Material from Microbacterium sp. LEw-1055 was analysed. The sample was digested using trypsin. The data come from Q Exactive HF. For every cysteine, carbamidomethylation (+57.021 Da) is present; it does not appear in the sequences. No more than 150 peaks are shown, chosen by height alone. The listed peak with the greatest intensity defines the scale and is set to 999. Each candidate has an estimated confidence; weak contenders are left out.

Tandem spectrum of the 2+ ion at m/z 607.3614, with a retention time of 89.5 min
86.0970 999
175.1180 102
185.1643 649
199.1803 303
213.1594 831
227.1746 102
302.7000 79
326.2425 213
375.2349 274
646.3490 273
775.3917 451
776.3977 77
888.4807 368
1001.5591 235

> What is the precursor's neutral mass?
1212.708 Da, the result of (m/z minus 1.00728) times 2.

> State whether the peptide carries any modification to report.
No, none to report.

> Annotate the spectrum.
175.12 (y1) | 375.23 (y3) | 646.35 (y6) | 775.39 (y7) | 888.48 (y8) | 1001.56 (y9) | 213.16 (b2) | 326.24 (b3) | 185.16 (a2) | 199.18 (internal LL-CO) | 227.17 (internal LL) | 86.10 (imm. L/I) | 776.40 (y7 13C)

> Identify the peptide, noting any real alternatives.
{"VLLIEGVDSLR": "very high"}